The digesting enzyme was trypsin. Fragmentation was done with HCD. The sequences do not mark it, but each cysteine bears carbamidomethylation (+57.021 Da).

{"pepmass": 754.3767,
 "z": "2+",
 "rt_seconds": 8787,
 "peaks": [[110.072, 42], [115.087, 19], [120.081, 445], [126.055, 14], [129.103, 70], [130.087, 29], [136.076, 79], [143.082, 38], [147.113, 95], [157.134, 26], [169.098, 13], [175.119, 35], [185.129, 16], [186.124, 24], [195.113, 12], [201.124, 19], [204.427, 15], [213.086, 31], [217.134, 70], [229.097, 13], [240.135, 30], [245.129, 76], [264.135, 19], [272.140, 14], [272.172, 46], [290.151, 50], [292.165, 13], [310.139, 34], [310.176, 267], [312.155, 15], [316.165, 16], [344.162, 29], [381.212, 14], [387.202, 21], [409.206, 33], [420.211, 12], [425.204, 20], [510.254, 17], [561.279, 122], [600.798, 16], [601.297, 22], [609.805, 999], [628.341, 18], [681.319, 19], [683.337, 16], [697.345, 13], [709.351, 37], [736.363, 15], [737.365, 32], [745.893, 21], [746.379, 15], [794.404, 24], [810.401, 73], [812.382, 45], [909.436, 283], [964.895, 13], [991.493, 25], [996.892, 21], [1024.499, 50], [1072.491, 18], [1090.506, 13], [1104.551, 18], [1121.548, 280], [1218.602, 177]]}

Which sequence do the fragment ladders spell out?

Precursor (2+) at m/z 754.3767: neutral mass 1506.739 Da.

For the y series, read from the C-terminus and start from water plus a proton (19.018):
y1 147.113: +128.095 = K
y2 310.176: +163.063 = Y
y3 425.204: +115.028 = D
y? 709.351: +284.147 = perhaps F + H, or Q + R (order unknown)
y? 810.401: +101.050 = T
y? 1024.499: +214.098 = perhaps D + V (order unknown)
y? 1121.548: +97.049 = P
y? 1218.602: +97.054 = P
Delta mass, final y ion to intact peptide (MH+): 289.14 = a gap of unknown composition

b series, reading in from the N-terminus, initial value a proton (1.007):
b2 143.082: +142.075 = possibly A + A
b3 290.151: +147.069 = F
b4 387.202: +97.051 = P

Reading, N- to C-terminus: [gap 142.075]FPP[gap 214.098]T[gap 284.147]DYK (unresolved stretches are given as masses).

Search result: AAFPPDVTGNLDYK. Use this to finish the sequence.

AA accounts for the 142.075 gap (calc. 142.074).
DV accounts for the 214.098 gap (calc. 214.095).
GNL accounts for the 284.147 gap (calc. 284.148).
Its calculated mass is 1506.735 Da, and the precursor gives 1506.739.

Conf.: 0.99
Marked peaks: [(147.113, "y1 +K"), (310.176, "y2 +Y"), (425.204, "y3 +D"), (709.351, "y6 +GNL"), (810.401, "y7 +T"), (1024.499, "y9 +DV"), (1121.548, "y10 +P"), (561.279, "y10++"), (1218.602, "y11 +P"), (609.805, "y11++"), (683.337, "y12++ +F"), (143.082, "b2 +AA"), (290.151, "b3 +F"), (387.202, "b4 +P"), (129.103, "y1-H2O"), (130.087, "y1-NH3"), (292.165, "y2-H2O"), (600.798, "y11-H2O++"), (601.297, "y11-NH3++"), (272.140, "b3-H2O"), (115.087, "a2"), (195.113, "PP internal"), (201.124, "VT internal"), (213.086, "PD internal"), (217.134, "FP-CO internal"), (245.129, "FP internal"), (310.139, "PPD internal"), (312.155, "PDV internal"), (316.165, "AFP internal"), (409.206, "PPDV internal"), (510.254, "PPDVT internal"), (120.081, "imm. F"), (136.076, "imm. Y")]